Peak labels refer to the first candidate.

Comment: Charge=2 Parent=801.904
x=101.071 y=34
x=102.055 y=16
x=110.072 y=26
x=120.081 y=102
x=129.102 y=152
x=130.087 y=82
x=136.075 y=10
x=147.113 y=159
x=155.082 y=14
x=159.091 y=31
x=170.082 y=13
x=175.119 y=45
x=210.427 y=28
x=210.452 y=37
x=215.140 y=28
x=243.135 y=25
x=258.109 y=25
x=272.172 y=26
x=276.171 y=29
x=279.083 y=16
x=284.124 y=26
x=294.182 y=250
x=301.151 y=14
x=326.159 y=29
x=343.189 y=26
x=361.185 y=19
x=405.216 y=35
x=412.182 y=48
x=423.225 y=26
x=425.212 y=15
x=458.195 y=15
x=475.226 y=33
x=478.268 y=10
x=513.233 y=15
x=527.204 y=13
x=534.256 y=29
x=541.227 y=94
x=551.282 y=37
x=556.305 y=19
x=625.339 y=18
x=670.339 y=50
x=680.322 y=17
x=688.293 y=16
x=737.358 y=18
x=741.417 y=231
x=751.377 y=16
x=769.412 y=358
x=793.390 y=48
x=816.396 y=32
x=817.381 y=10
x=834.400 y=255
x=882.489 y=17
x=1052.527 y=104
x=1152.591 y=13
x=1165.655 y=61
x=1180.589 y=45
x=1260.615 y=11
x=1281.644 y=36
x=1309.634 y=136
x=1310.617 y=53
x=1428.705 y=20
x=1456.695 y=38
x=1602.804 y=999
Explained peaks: 1602.804 = precursor, 769.412 = b_6, 834.400 = y_7, 294.182 = y_2, 741.417 = a_6, 147.113 = y_1, 129.102 = y_1-H2O, 1309.634 = b_11, 1052.527 = b_9, 120.081 = imm(F), 541.227 = internal PGEQE, 130.087 = y_1-NH3, 670.339 = b_5, 412.182 = internal PGEQ, 793.390 = precursor-NH3^2, 1180.589 = b_10, 1456.695 = b_12, 551.282 = y_4, 405.216 = y_3-H2O, 101.071 = imm(Q), 816.396 = y_7-H2O, 159.091 = imm(W), 276.171 = y_2-H2O, 326.159 = b_2-NH3, 534.256 = y_4-NH3, 423.225 = y_3, 343.189 = b_2, 284.124 = internal PGE, 258.109 = internal EQ, 1428.705 = a_12, 556.305 = b_4, 737.358 = y_6, 680.322 = y_5, 102.055 = imm(E), 688.293 = internal PGEQEF, 155.082 = internal PG, 1152.591 = a_10, 1260.615 = y_11, 817.381 = y_7-NH3
Call: WRNVNVPGEQEFK 0.99
Modified residues: none
Theoretical neutral mass: 1601.7950 Da
Cleavages seen: 10 of 12
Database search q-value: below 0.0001
Source protein: NADH dehydrogenase (ahpF, P42974)
Observed mass: 1601.793 Da

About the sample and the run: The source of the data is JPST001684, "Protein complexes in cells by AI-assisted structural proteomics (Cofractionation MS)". The sample was sourced from Bacillus subtilis subsp. subtilis str. 168. Sample details: strain: 168. Protease used: trypsin. Measured on Q Exactive.